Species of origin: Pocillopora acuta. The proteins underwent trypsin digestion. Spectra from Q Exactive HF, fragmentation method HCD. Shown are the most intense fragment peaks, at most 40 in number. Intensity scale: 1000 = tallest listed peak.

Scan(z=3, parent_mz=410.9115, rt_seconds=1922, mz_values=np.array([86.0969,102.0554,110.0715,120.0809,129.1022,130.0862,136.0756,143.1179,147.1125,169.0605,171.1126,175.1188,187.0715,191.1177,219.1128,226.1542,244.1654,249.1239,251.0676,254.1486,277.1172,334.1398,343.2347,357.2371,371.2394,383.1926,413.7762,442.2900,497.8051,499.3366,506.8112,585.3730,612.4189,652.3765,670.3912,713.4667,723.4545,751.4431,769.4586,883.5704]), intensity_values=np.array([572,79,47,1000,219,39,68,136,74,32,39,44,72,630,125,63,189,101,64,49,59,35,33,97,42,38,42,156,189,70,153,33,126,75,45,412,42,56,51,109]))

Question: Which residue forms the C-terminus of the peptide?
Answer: Lysine, i.e. K.

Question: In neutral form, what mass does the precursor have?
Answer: 1229.713 Da, calculated as (m/z − 1.00728) × 3.

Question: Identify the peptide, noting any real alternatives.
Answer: AFEGITLRVPK [confident]

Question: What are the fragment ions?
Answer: 86.0969 -> immonium L/I, 102.0554 -> immonium E, 120.0809 -> immonium F, 129.1022 -> y1-H2O, 130.0862 -> y1-NH3, 143.1179 -> int GI-CO, 147.1125 -> y1, 169.0605 -> int EG-H2O, 171.1126 -> int GI, 187.0715 -> int EG, 191.1177 -> a2, 219.1128 -> b2, 226.1542 -> y2-H2O, 244.1654 -> y2, 249.1239 -> int FE-CO, 277.1172 -> int FE, 334.1398 -> int FEG, 343.2347 -> y3, 357.2371 -> y6 2+, 371.2394 -> int TLR, 413.7762 -> y7 2+, 442.2900 -> y8 2+, 497.8051 -> y9-H2O 2+, 499.3366 -> y4, 506.8112 -> y9 2+, 612.4189 -> y5, 713.4667 -> y6, 883.5704 -> y8

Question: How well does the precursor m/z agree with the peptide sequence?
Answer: From the calculated m/z, 410.9117, an error of -0.4 ppm follows.

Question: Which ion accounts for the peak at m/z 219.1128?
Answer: For m/z 219.1128, the assignment is b2: the first 2 residues (AF), charge 1+.